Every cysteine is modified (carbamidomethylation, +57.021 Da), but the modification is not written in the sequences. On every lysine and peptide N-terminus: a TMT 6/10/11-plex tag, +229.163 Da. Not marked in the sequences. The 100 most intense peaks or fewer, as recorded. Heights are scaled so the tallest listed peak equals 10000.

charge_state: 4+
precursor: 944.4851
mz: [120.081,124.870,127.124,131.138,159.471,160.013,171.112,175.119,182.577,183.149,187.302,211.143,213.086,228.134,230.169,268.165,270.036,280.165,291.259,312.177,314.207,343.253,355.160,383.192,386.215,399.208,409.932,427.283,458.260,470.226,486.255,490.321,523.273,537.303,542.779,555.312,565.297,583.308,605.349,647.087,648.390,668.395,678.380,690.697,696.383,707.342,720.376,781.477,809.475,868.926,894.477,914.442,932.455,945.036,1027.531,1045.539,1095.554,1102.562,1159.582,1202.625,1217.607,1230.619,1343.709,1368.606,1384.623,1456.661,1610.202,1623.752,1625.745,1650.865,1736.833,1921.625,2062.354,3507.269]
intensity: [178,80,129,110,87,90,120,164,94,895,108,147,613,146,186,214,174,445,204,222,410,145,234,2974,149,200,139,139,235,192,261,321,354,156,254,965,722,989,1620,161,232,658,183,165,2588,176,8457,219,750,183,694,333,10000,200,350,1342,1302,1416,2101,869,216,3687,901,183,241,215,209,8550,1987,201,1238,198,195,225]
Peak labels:
* 175.119 = y1 +R
* 312.177 = y2 +H
* 399.208 = y3 +S
* 696.383 = y6 +PSL
* 894.477 = y8 +PT
* 1095.554 = y11 +SGG
* 1384.623 = y13 +CE
* 1623.752 = y16 +PAA
* 1736.833 = y17 +L
* 868.926 = y17 2+
* 343.253 = b1 +L
* 490.321 = b2 +F
* 605.349 = b3 +D
* 720.376 = b4 +D
* 932.455 = b6 +PD
* 1045.539 = b7 +L
* 1102.562 = b8 +G
* 1159.582 = b9 +G
* 1230.619 = b10 +A
* 1343.709 = b11 +I
* 914.442 = b6-H2O
* 1027.531 = b7-H2O
* 1202.625 = a10
* 171.112 = int LG
* 183.149 = int IP-CO
* 211.143 = int IP
* 213.086 = int DP
* 228.134 = int LGG
* 268.165 = int PLG
* 314.207 = int SLL
* 383.192 = int PDLG
* 470.226 = int PLGDS
* 583.308 = int PLGDSL
* 120.081 = immonium F
* 230.169 = intact tag
* 127.124 = reporter
* 131.138 = reporter
Interpretation: LFDDPDLGGAIPLGDSLLLPAACESGGPTPSLSHR
Estimated confidence: 99%
Precursor mass error: -0.6 ppm
Bond coverage: 19 of 34
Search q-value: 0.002
Organism: Homo sapiens
Neutral mass: 3773.911 Da

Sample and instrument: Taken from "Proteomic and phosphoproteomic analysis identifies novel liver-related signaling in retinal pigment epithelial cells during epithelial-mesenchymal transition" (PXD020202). Sampled organism(s): Homo sapiens. The protease here was trypsin. Measurements were performed with Q Exactive as the instrument. These are deconvoluted peaks, so an ion of higher charge, the precursor included, can appear at its 1+ m/z.